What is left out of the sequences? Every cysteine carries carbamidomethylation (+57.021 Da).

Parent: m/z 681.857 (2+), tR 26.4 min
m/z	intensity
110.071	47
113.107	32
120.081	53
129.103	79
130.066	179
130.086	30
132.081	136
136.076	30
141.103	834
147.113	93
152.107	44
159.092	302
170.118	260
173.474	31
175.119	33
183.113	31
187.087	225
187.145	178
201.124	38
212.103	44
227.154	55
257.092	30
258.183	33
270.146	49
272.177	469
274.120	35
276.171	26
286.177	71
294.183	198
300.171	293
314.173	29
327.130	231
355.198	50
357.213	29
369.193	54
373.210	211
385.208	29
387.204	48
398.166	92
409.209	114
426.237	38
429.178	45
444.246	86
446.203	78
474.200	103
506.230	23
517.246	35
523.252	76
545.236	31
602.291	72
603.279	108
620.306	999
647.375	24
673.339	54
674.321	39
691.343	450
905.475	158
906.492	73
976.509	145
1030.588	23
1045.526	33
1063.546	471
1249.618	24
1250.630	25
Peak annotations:
120.081 → imm. F
129.103 → y1-H2O
130.086 → y1-NH3
147.113 → y1
159.092 → imm. W
212.103 → int PN
258.183 → int AK(hib)-CO
272.177 → a2
274.120 → int WS
276.171 → y2-H2O
286.177 → int AK(hib)
294.183 → y2
300.171 → b2
327.130 → int PND
355.198 → int SAK(hib)-H2O
357.213 → int AK(hib)A
369.193 → b3-H2O
373.210 → int SAK(hib)
387.204 → b3
398.166 → int APND
409.209 → y3
444.246 → int SAK(hib)A
474.200 → int PNDF
506.230 → y4-NH3
523.252 → y4
602.291 → y5-H2O
603.279 → y5-NH3
620.306 → y5
673.339 → precursor-NH3++
674.321 → y6-NH3
691.343 → y6
905.475 → y7
976.509 → y8
1045.526 → y9-H2O
1063.546 → y9
1249.618 → y10
1250.630 → y10 isotope
Putative peptide: LWSAK(hib)APNDFK
Match probability: 90%
Competing matches: none close
Modified residues: hydroxyisobutyrylation on K5
Calculated monoisotopic mass: 1361.6980 Da
Backbone bonds with an ion: 10 of 10
Protein's organism: Mus musculus

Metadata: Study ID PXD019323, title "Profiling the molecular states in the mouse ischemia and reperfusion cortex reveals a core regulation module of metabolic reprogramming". Sample organism: Mus musculus. The enzyme used for digestion was trypsin. Which instrument and fragmentation? Q Exactive Plus and HCD.